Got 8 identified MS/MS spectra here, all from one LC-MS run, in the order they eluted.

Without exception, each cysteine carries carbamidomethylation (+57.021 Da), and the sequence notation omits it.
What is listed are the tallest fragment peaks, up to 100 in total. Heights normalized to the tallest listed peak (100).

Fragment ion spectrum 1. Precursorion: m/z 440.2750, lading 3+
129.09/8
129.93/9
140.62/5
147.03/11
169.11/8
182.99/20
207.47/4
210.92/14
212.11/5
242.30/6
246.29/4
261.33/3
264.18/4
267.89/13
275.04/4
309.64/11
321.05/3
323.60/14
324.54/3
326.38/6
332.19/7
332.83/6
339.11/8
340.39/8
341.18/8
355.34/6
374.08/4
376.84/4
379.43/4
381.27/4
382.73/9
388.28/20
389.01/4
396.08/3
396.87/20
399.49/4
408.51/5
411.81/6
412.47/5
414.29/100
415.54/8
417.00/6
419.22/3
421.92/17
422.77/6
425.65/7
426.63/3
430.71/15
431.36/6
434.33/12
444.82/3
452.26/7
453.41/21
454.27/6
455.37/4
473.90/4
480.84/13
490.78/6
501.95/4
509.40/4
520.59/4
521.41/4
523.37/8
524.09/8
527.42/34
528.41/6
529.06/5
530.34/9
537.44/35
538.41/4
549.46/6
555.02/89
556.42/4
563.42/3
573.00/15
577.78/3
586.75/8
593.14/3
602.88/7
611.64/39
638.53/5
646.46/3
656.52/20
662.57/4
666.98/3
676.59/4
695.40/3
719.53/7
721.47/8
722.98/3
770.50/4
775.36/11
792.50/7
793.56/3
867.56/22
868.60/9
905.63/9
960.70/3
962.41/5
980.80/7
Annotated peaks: 147.03 (y1 +K), 246.29 (y2 +V), 414.29 (y4 +PA), 527.42 (y5 +L), 656.52 (y6 +E), 770.50 (y7 +N), 867.56 (y8 +P), 555.02 (y10²⁺ +KI), 611.64 (y11²⁺ +I), 549.46 (b5), 792.50 (b7 +NE), 396.87 (b7²⁺), 905.63 (b8 +L), 453.41 (b8²⁺), 537.44 (b10²⁺ +PA), 129.09 (y1-H2O), 509.40 (y5-H2O), 793.56 (b7+i), 868.60 (y8+i)
Candidates, best first:
1. PIKIPNELPAVK (prob. 0.99)
Modifications: none
Monoisotopic mass: 1317.8020 Da
Mass error: +0.9 ppm

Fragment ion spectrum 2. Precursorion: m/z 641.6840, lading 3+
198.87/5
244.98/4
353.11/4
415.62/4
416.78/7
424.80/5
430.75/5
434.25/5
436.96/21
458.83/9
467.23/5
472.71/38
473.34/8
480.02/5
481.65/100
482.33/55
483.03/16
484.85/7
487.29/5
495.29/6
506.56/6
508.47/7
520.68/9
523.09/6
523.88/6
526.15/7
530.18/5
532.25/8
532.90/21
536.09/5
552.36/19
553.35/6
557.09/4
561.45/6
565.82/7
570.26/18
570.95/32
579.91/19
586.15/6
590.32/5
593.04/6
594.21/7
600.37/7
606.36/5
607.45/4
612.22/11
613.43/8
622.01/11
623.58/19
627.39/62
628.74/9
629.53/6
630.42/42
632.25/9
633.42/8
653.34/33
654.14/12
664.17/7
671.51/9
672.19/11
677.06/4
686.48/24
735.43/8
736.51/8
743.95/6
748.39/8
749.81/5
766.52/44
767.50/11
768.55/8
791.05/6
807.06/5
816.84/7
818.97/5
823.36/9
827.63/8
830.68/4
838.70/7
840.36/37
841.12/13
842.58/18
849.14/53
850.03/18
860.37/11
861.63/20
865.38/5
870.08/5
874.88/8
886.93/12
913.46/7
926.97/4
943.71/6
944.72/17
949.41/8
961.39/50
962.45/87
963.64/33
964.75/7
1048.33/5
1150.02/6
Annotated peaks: 552.36 (y4), 653.34 (y5 +T), 766.52 (y6 +L), 865.38 (y7 +V), 962.45 (y8 +P), 532.25 (y9²⁺ +T), 849.14 (y16²⁺), 860.37 (b9), 430.75 (b9²⁺), 961.39 (b10 +T), 686.48 (b14²⁺), 743.95 (b15²⁺ +D), 874.88 (b17²⁺ +YV), 748.39 (y6-H2O), 671.51 (y13-H2O²⁺), 520.68 (b11-H2O²⁺), 570.26 (b12-H2O²⁺), 481.65 (b10²⁺ or y8²⁺), 553.35 (y4+i), 654.14 (y5+i), 767.50 (y6+i), 963.64 (y8+i)
Candidates, best first:
1. IIAEHGPAATPVLTDYVR (prob. 0.99)
Modifications: none
Monoisotopic mass: 1922.0262 Da
Mass error: +2.1 ppm

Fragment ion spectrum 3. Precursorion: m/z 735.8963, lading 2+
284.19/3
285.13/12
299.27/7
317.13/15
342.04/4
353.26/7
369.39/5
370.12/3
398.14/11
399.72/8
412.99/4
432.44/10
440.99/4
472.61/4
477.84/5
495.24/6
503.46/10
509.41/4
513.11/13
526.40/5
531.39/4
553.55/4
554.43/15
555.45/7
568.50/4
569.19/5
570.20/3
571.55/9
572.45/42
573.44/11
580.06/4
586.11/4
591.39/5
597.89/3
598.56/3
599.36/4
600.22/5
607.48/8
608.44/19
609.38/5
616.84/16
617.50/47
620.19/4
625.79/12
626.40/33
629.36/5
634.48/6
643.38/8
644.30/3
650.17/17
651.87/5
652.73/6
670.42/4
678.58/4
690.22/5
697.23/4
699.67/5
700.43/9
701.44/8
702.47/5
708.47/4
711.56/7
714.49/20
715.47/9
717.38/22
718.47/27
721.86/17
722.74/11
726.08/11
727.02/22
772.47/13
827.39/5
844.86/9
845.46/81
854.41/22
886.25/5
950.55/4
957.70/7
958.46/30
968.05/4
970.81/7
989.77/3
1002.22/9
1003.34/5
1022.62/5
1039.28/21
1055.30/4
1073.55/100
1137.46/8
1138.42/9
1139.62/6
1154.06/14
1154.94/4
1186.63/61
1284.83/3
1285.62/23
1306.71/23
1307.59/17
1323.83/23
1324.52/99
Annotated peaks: 317.13 (y3 +GIK), 432.44 (y4 +D), 503.46 (y5 +A), 617.50 (y6 +N), 845.46 (y8 +ID), 958.46 (y9 +L), 1073.55 (y10 +D), 1186.63 (y11 +I), 1285.62 (y12 +V), 285.13 (b3 +GQV), 398.14 (b4 +I), 513.11 (b5 +D), 626.40 (b6 +L), 854.41 (b8 +ID), 1039.28 (b10 +NA), 1324.52 (b13 +DGI), 599.36 (y6-H2O), 600.22 (y6-NH3), 827.39 (y8-H2O), 495.24 (b5-H2O), 608.44 (b6-H2O), 950.55 (b9-H2O), 1137.46 (b11-NH3), 1306.71 (b13-H2O), 370.12 (a4), 727.02 (p-H2O²⁺)
Candidates, best first:
1. GQVIDLIDNADGIK (prob. 0.99)
Modifications: none
Monoisotopic mass: 1469.7726 Da
Mass error: +3.7 ppm

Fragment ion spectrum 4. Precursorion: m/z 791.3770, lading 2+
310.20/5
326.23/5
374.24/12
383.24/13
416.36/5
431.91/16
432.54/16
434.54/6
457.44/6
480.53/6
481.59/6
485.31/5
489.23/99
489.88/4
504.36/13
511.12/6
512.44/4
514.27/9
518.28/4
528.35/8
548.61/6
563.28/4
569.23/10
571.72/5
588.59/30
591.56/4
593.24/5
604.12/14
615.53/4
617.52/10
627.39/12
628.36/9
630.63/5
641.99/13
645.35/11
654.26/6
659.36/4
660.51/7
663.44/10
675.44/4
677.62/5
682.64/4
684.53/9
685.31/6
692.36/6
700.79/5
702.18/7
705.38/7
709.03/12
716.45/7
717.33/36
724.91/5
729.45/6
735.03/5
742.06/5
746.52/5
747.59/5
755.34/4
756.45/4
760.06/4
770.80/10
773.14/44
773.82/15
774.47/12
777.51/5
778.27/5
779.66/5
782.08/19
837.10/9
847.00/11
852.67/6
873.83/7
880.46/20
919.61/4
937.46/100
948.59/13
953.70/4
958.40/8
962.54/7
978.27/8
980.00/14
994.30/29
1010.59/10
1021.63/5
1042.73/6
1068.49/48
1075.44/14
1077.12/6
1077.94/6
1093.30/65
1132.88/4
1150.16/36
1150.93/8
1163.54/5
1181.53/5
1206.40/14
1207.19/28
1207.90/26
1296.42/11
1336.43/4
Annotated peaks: 489.23 (y4), 588.59 (y5 +V), 717.33 (y6 +E), 880.46 (y7 +Y), 937.46 (y8 +G), 1068.49 (y9 +M), 1181.53 (y10 +L), 1296.42 (y11 +D), 514.27 (b5), 645.35 (b6 +M), 994.30 (b9 +GYE), 1093.30 (b10 +V), 1163.54 (y10-H2O), 383.24 (b4-H2O), 627.39 (b6-H2O), 1075.44 (b10-H2O), 431.91 (y7-H2O²⁺ or y3)
Candidates, best first:
1. TALDLMGYEVGPCR (prob. 0.99)
Modifications: only the fixed ones
Monoisotopic mass: 1580.7327 Da
Mass error: +4.3 ppm

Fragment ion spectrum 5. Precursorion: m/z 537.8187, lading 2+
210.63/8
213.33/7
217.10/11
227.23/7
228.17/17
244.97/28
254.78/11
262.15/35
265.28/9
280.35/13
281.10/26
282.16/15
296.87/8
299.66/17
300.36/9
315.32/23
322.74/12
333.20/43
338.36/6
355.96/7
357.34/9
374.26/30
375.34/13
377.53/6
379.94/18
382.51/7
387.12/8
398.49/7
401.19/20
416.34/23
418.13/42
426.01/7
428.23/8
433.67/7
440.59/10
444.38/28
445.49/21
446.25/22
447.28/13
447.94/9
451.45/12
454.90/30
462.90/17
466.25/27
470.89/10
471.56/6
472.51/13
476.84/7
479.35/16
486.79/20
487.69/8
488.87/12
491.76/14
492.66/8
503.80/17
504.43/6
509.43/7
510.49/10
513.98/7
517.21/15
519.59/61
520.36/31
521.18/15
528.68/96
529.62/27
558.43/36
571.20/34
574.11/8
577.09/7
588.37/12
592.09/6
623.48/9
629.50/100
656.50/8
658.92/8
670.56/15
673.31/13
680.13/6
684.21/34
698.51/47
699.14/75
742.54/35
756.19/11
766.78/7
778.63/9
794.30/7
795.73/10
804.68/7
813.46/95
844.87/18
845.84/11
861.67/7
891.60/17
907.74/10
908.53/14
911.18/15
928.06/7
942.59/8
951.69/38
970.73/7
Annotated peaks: 374.26 (y3 +INK), 558.43 (y5 +AI), 629.50 (y6 +A), 742.54 (y7 +L), 813.46 (y8 +A), 262.15 (b2 +FN), 333.20 (b3 +A), 446.25 (b4 +L), 517.21 (b5 +A), 588.37 (b6 +A), 428.23 (b4-H2O), 315.32 (y6²⁺ or b3-H2O), 528.68 (p-H2O²⁺)
Candidates, best first:
1. FNALAAIINK (prob. 0.99)
Modifications: none
Monoisotopic mass: 1073.6233 Da
Mass error: -0.4 ppm

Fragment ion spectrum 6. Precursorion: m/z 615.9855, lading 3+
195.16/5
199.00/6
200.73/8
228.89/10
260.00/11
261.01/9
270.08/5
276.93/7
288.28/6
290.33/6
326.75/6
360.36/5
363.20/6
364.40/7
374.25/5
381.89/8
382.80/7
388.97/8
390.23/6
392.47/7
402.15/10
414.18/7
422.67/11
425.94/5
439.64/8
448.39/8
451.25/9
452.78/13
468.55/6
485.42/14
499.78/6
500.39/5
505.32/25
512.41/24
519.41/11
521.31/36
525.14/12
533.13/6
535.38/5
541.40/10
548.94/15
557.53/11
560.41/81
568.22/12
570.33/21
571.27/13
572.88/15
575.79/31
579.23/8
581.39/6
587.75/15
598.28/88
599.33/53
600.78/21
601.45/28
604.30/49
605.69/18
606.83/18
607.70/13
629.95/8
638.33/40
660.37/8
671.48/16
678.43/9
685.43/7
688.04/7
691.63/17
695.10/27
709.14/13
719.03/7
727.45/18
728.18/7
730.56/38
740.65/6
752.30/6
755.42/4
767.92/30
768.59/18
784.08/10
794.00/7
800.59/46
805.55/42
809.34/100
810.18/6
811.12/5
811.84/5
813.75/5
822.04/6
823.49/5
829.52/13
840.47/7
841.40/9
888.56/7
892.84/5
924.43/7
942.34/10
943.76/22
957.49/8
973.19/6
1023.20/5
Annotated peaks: 390.23 (y4), 505.32 (y5 +D), 691.63 (y6 +W), 805.55 (y7 +N), 452.78 (y8²⁺ +V), 560.41 (y10²⁺ +TN), 638.33 (y12²⁺ +GV), 695.10 (y13²⁺ +L), 730.56 (y14²⁺ +A), 809.34 (y16²⁺ +GT), 727.45 (b8), 521.31 (b11²⁺ +TNV), 671.48 (b13²⁺ +NW), 512.41 (b11-H2O²⁺)
Candidates, best first:
1. DLGTALGVTNVNWDAATK (prob. 0.99)
Modifications: none
Monoisotopic mass: 1844.9268 Da
Mass error: +4.2 ppm

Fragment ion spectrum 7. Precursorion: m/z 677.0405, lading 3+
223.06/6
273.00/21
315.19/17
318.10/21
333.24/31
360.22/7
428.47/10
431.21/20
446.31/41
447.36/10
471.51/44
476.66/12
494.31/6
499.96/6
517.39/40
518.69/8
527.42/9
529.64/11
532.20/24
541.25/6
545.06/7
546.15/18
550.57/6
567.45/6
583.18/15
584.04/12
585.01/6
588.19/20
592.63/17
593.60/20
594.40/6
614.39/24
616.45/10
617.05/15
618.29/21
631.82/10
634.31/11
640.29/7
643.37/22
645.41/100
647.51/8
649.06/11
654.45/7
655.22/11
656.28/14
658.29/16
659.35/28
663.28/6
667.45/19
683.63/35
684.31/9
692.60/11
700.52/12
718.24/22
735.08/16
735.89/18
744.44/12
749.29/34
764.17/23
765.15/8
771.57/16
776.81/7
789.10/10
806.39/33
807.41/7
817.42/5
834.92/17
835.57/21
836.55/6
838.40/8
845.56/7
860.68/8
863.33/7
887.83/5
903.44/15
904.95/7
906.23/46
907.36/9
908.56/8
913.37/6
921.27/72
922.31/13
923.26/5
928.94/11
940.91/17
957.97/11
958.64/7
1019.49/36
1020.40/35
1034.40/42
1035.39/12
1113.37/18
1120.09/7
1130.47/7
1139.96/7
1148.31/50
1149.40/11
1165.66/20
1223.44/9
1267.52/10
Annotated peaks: 532.20 (y4), 645.41 (y5 +L), 744.44 (y6 +V), 845.56 (y7 +T), 958.64 (y8 +L), 656.28 (y12²⁺), 318.10 (b3 +AVF), 718.24 (b7), 903.44 (b9 +AN), 592.63 (b12²⁺ +PAL), 643.37 (b13²⁺ +T), 749.29 (b15²⁺ +VL), 863.33 (b17²⁺ +DI), 527.42 (b11-H2O²⁺), 634.31 (b13-H2O²⁺)
Candidates, best first:
1. AVFGETIANPALTVLDIER (prob. 0.99)
Modifications: none
Monoisotopic mass: 2028.0892 Da
Mass error: +5.2 ppm

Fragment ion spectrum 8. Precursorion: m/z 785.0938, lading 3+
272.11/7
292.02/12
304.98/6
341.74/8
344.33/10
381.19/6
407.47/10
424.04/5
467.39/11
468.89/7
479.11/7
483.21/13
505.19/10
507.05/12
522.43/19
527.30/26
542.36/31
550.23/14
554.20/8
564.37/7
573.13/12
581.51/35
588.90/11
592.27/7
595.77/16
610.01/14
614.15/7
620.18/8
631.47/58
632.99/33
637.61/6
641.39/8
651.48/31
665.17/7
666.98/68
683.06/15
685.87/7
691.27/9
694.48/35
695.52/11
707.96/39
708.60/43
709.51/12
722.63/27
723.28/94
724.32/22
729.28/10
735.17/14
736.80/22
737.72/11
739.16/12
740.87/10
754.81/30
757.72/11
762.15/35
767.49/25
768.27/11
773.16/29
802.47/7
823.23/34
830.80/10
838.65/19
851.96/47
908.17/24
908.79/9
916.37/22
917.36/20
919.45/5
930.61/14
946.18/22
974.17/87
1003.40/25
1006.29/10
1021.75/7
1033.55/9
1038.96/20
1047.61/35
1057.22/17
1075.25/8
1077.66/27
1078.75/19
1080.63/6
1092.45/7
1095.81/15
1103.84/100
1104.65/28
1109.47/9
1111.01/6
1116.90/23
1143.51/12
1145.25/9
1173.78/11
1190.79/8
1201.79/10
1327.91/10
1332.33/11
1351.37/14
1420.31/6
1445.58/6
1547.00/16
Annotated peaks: 407.47 (y3 +FLK), 522.43 (y4 +D), 651.48 (y5 +E), 708.60 (y6 +G), 1092.45 (y10), 527.30 (b5), 838.65 (b8 +PIT), 1077.66 (b11 +PAA), 1190.79 (b12 +L), 595.77 (b12²⁺), 631.47 (b13²⁺ +A), 666.98 (b14²⁺ +A), 723.28 (b15²⁺ +I), 823.23 (b17²⁺ +EA), 851.96 (b18²⁺ +G), 974.17 (b20²⁺ +ED), 1047.61 (b21²⁺ +F), 1103.84 (b22²⁺ +L), 691.27 (y6-NH3), 709.51 (y6+i), 1078.75 (b11+i)
Candidates, best first:
1. IPTNTPITPAALAAIEAGEDFLK (prob. 0.99)
Modifications: none
Monoisotopic mass: 2352.2577 Da
Mass error: +0.8 ppm

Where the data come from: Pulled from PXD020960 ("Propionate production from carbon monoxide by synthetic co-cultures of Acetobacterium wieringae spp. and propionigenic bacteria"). The study's record names Acetobacterium wieringae and Anaerotignum neopropionicum DSM 3847. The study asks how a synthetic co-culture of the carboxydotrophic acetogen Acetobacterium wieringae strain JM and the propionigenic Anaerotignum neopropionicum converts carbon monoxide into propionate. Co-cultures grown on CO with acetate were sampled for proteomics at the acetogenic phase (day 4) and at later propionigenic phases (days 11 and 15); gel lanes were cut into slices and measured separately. Recorded for this sample: strain: Acetobacterium wieringae strain JM + Anaerotignum neopropionicum DSM 3847; material: cell pellet; treatment: carbon monoxide with 20 mM acetate; medium: basal medium with 1 mM formate, 0.1 g/L yeast extract, 20 mM acetate, CO/N2/CO2 (50:30:20) headspace; time: day 15; extract: SDS lysate, in-gel trypsin digest; fraction: gel slice 3. Proteolytic enzyme: trypsin. MS/MS on LTQ Orbitrap, fragmentation by CID. Fragment m/z values are accurate only to about 0.5.